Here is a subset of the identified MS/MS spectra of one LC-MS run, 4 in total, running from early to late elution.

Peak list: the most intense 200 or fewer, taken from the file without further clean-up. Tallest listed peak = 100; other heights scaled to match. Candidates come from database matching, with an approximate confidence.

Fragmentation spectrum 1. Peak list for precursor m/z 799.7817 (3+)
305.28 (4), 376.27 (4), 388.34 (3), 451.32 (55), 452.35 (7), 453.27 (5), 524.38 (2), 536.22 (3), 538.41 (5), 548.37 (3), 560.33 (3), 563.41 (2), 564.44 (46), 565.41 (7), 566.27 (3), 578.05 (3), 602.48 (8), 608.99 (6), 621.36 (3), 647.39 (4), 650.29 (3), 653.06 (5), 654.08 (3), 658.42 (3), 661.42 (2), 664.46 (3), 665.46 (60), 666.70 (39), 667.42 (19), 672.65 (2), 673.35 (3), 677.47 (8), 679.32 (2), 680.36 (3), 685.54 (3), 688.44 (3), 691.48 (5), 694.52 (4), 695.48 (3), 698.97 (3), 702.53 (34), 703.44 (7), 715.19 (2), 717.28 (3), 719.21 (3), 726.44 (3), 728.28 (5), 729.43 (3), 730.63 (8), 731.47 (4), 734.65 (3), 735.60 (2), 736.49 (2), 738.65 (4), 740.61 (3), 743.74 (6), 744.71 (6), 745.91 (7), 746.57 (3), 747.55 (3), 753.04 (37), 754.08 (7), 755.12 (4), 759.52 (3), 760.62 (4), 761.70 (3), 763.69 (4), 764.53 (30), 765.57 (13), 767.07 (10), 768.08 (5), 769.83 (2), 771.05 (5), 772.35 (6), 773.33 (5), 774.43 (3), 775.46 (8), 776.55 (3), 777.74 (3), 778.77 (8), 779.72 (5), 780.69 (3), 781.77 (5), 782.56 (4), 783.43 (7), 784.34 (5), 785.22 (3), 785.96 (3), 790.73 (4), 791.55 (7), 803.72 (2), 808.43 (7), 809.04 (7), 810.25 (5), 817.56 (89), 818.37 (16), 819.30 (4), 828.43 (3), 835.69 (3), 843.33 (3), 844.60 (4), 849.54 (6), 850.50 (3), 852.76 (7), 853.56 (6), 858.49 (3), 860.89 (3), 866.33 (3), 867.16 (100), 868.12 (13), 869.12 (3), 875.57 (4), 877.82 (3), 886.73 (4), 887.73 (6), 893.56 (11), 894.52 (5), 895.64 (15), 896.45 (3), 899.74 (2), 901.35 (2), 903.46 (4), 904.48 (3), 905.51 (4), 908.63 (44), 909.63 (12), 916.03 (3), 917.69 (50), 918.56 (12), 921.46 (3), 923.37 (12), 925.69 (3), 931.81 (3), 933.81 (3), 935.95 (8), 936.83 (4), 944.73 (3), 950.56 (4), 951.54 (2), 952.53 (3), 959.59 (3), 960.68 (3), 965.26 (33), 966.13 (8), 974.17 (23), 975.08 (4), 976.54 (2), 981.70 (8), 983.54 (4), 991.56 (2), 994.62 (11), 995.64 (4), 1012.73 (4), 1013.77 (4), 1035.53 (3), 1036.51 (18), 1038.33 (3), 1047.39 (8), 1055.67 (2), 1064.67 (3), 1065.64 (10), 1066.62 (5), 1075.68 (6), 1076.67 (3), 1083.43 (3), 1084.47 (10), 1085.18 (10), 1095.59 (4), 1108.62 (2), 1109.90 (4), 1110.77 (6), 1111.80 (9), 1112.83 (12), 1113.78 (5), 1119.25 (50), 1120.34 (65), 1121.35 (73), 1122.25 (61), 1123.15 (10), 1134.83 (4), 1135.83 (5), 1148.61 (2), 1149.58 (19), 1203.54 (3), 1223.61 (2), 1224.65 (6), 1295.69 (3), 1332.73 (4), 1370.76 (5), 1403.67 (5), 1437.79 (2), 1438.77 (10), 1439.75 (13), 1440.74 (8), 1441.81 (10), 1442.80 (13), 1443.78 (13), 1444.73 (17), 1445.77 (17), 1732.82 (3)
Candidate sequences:
- (+304.21)-MSRPEAVQEATEVTLK(+304.21) 0.99
Monoisotopic mass: 2396.3230 Da
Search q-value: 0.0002
Protein match: Protein AHNAK2 (AHNAK2, Q8IVF2)
Protein positions: 101-116
Residues whose order the peaks leave open: S2-R3, P4-E5, A6-V7
Fragment assignments: 451.32 [y1], 452.35 [y1+i], 564.44 [y2], 565.41 [y2+i], 602.48 [b8^2], 665.46 [y3], 679.32 [b3], 702.53 [b10^2], 753.04 [b11^2], 764.53 [y4], 765.57 [y4+i], 817.56 [b12^2], 867.16 [b13^2], 893.56 [y5], 894.52 [y5+i], 905.51 [b5], 908.63 [b14-H2O^2], 917.69 [b14^2], 965.26 [b15-H2O^2], 974.17 [b15^2], 981.70 [y15^2], 994.62 [y6], 995.64 [y6+i], 1065.64 [y7], 1066.62 [y7+i], 1075.68 [b7], 1076.67 [b7+i], 1332.73 [b9], 1732.82 [b13]

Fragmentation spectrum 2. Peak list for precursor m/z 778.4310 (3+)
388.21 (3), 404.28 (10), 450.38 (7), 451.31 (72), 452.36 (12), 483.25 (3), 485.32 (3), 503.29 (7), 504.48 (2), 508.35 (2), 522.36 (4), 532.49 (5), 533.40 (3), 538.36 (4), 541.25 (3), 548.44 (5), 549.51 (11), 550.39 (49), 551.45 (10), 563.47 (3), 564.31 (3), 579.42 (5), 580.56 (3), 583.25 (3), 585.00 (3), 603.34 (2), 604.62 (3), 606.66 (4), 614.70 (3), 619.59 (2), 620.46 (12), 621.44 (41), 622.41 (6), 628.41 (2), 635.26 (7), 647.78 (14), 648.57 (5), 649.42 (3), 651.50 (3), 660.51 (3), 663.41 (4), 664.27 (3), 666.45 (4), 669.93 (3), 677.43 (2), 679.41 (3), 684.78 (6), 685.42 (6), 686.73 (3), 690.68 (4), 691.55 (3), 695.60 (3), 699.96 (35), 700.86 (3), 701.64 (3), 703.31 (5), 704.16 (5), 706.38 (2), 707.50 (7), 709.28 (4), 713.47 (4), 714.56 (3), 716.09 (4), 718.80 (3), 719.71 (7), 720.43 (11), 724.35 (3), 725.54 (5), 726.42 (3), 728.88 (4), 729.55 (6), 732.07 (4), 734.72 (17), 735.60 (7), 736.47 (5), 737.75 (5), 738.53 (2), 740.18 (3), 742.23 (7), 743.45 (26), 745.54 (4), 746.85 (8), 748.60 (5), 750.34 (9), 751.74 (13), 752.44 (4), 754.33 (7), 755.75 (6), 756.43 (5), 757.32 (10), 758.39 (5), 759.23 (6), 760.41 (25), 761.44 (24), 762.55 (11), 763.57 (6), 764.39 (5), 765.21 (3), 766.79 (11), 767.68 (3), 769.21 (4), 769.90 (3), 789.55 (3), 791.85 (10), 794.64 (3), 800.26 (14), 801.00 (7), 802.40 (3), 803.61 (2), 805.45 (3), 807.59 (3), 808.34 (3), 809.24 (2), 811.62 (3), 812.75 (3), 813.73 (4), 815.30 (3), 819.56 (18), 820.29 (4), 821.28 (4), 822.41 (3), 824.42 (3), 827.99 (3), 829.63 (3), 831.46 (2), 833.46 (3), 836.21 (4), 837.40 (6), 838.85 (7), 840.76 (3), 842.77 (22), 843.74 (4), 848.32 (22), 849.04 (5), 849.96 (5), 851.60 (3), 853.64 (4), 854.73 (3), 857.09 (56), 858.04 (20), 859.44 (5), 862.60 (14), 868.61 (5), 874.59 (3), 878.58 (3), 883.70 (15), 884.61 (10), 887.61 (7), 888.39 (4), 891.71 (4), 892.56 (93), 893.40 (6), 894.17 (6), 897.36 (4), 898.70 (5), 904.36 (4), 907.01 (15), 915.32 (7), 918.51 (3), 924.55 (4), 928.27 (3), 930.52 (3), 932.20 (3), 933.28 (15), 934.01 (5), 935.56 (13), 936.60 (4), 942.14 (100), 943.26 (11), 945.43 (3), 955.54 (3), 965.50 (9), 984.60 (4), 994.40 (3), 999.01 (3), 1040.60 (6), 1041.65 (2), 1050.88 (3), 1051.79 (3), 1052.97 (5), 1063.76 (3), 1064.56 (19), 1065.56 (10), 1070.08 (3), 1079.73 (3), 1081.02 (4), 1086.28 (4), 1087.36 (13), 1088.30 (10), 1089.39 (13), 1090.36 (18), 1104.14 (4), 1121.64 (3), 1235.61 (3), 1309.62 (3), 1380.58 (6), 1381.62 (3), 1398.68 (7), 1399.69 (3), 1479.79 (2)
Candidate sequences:
- (+304.21)-VVC(+57.02)SSGAVGNYSGGLAVK(+304.21) 0.99
Monoisotopic mass: 2332.2706 Da
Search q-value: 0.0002
Protein match: Methylated-DNA--protein-cysteine methyltransferase (MGMT, P16455)
Protein positions: 148-165
Residues whose order the peaks leave open: V2-C3, A7-V8
Fragment assignments: 404.28 [b1], 451.31 [y1], 452.36 [y1+i], 550.39 [y2], 551.45 [y2+i], 621.44 [y3], 622.41 [y3+i], 663.41 [b3], 699.96 [b11^2], 720.43 [y12^2], 743.45 [b12^2], 750.34 [b4], 800.26 [b14^2], 837.40 [b5], 857.09 [b15^2], 892.56 [b16^2], 907.01 [y16-H2O^2], 935.56 [y7], 936.60 [y7+i], 942.14 [b17^2], 965.50 [b7 or y17^2], 1064.56 [b8], 1065.56 [b8+i], 1121.64 [b9], 1235.61 [b10], 1398.68 [b11], 1399.69 [b11+i]

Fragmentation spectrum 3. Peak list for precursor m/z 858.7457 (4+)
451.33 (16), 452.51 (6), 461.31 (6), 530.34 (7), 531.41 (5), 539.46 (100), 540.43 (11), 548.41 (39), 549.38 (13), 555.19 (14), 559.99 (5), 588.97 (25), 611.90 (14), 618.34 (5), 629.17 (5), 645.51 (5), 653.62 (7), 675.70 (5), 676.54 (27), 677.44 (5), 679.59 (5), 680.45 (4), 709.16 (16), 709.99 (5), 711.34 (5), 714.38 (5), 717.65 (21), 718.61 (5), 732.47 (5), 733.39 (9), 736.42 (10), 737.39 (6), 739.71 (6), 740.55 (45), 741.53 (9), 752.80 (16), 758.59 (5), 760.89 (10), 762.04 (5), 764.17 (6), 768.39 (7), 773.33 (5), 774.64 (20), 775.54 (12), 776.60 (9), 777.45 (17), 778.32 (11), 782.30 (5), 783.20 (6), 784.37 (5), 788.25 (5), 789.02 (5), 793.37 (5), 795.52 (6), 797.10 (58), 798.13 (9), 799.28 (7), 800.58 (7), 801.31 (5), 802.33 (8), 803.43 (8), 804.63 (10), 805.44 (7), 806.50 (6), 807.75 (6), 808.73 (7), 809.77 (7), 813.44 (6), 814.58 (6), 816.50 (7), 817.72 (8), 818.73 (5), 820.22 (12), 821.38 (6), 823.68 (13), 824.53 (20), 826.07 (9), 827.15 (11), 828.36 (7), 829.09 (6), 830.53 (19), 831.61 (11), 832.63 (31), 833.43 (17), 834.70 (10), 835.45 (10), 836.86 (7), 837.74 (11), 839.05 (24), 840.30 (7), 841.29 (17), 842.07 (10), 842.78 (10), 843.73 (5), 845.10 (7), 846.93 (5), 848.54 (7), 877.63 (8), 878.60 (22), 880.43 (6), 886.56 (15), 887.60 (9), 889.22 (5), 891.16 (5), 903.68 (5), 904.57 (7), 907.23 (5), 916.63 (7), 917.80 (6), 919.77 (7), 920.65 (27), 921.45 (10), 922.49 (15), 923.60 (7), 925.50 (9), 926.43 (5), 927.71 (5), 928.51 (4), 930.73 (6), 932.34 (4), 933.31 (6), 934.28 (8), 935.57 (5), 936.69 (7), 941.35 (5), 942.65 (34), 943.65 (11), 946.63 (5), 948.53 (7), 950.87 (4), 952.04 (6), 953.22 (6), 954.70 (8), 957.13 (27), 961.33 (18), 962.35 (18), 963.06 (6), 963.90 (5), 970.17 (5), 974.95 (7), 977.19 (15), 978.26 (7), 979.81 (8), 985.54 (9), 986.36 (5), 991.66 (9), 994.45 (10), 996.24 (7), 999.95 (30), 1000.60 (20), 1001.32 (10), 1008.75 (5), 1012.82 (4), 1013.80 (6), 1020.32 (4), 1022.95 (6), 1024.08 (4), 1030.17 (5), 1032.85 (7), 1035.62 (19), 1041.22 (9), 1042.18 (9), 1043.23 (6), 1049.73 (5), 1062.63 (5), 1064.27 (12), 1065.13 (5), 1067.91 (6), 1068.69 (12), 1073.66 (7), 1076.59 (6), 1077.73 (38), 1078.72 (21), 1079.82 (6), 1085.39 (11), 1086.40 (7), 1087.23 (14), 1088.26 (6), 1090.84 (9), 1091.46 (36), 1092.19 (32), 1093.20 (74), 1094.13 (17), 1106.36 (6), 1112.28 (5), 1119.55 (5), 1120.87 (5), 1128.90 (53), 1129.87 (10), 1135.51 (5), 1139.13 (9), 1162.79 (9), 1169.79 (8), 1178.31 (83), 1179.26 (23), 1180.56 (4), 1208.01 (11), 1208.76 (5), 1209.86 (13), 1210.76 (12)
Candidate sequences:
- (+304.21)-K(+304.21)NEELEQLYQDQEVPK(+304.21)PK(+304.21) 0.99
Monoisotopic mass: 3430.9454 Da
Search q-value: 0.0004
Protein match: Pyridoxine-5'-phosphate oxidase (PNPO, Q9NVS9)
Protein positions: 187-204
Residues whose order the peaks leave open: K1-E6, P15-K16
Fragment assignments: 451.33 [y1], 452.51 [y1+i], 539.46 [y4^2], 548.41 [y2], 549.38 [y2+i], 676.54 [b6^2], 740.55 [b7^2], 797.10 [b8^2], 839.05 [y9^2], 878.60 [b9^2], 920.65 [y10^2], 942.65 [b10^2], 977.19 [y11^2], 999.95 [b11^2], 1041.22 [y12^2], 1064.27 [b12^2], 1077.73 [y4], 1078.72 [y4+i], 1128.90 [b13^2], 1178.31 [b14^2]

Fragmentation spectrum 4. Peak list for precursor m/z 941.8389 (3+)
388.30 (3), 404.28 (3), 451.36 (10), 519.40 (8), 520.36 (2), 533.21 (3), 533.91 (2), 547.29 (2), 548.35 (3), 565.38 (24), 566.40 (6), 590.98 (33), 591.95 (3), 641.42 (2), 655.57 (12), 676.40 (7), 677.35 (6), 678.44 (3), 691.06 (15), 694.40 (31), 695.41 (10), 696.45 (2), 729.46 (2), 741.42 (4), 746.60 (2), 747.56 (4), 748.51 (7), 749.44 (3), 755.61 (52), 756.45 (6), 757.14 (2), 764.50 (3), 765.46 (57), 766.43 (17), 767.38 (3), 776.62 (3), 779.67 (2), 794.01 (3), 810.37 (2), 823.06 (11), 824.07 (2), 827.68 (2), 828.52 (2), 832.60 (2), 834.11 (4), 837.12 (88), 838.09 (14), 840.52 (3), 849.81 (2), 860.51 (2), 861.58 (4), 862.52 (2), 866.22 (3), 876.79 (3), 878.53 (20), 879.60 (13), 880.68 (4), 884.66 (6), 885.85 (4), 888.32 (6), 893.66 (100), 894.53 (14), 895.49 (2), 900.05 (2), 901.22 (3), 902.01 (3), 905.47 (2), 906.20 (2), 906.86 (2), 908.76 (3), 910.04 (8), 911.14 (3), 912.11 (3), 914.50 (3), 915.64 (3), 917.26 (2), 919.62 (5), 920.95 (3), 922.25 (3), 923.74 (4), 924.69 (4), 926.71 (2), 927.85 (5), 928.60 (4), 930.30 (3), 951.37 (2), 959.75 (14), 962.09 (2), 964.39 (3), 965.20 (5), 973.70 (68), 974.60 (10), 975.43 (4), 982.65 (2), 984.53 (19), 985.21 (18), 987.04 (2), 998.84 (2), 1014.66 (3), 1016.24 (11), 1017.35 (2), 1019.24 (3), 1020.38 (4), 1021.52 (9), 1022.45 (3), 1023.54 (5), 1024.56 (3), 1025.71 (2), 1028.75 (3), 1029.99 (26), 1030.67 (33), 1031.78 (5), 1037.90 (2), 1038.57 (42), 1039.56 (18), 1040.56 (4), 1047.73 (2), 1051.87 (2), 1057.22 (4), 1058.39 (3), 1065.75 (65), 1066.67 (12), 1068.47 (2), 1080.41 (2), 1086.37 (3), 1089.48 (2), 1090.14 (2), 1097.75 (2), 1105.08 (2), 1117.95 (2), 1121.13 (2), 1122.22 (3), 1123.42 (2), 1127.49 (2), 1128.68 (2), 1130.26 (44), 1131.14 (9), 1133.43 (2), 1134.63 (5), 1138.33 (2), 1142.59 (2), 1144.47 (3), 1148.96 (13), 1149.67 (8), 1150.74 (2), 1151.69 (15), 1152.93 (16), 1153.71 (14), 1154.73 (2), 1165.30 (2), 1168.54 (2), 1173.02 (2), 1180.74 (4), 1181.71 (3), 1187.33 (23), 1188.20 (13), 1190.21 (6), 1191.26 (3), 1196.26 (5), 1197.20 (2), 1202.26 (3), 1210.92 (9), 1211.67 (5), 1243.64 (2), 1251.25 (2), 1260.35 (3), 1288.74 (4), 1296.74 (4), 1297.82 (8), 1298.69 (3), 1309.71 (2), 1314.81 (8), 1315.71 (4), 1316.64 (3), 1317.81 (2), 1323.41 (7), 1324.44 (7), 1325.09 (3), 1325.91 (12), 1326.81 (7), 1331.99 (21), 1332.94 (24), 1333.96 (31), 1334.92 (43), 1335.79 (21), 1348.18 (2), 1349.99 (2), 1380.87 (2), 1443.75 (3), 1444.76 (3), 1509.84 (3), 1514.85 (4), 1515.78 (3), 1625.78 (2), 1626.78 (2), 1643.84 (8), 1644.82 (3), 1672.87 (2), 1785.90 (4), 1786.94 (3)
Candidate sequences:
- (+304.21)-VDK(+304.21)NDEAEYIC(+57.02)IAENK(+304.21) 0.99
Monoisotopic mass: 2822.4942 Da
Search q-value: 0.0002
Protein match: Neural cell adhesion molecule 1 (NCAM1, P13591)
Protein positions: 277-292
Residues whose order the peaks leave open: K3-D5
Fragment assignments: 404.28 [b1], 451.36 [y1], 519.40 [b2], 520.36 [b2+i], 548.35 [y2-NH3], 565.38 [y2], 566.40 [y2+i], 590.98 [b5^2], 655.57 [b6^2], 676.40 [y3-H2O], 691.06 [b7^2], 694.40 [y3], 695.41 [y3+i], 755.61 [b8^2], 765.46 [y4], 766.43 [y4+i], 837.12 [b9^2], 878.53 [y5], 879.60 [y5+i], 893.66 [b10^2], 973.70 [b11^2], 1029.99 [b12^2], 1038.57 [y6], 1039.56 [y6+i], 1065.75 [b13^2 or b4], 1130.26 [b14^2], 1134.63 [y7-NH3], 1151.69 [y7], 1152.93 [y14^2], 1180.74 [b5], 1181.71 [b5+i], 1187.33 [b15^2], 1210.92 [y15^2], 1309.71 [b6], 1314.81 [y8], 1315.71 [y8+i], 1380.87 [b7], 1443.75 [y9], 1444.76 [y9+i], 1509.84 [b8], 1514.85 [y10], 1515.78 [y10+i], 1643.84 [y11], 1644.82 [y11+i], 1672.87 [b9], 1785.90 [b10], 1786.94 [b10+i]

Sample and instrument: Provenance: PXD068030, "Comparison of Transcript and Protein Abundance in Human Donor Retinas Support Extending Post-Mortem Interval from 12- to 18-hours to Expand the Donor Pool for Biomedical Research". The sample was sourced from Homo sapiens. Sample details: material: retina (macular punch inferior to fovea); mixed in multiplex: post-mortem interval 12 h and 18 h, 7 donors; fraction: high pH fraction 24% acetonitrile. The peptides come from proteins digested with trypsin. Instrument and fragmentation method: Orbitrap Eclipse, CID. Fragment masses are of low resolution, good to about 0.5 m/z.